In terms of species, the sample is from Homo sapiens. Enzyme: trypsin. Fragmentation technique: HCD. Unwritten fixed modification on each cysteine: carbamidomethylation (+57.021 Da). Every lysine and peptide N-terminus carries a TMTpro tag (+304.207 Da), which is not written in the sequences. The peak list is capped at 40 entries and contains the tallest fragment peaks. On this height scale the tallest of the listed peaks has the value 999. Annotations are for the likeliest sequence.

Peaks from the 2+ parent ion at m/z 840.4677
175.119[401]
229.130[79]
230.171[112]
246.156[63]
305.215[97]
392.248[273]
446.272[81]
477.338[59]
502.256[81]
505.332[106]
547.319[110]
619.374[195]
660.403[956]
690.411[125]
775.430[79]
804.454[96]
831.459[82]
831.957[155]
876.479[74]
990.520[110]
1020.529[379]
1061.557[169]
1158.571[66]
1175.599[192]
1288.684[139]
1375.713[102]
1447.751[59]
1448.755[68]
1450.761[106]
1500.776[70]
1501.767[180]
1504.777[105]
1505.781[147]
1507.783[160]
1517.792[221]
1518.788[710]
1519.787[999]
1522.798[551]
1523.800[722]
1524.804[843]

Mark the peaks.
175.119  y1
229.130  y2-NH3
246.156  y2
305.215  tag ion
392.248  b1
446.272  y4
477.338  a2
505.332  b2
547.319  y5
619.374  b3
660.403  y6
690.411  b4
775.430  y7
804.454  b5
831.459  p-H2O^2
831.957  p-NH3^2
876.479  y8
990.520  y9
1020.529  b7
1061.557  y10
1158.571  y11-NH3
1175.599  y11
1288.684  y12

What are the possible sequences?
* SLNANTDITSLAR, 99%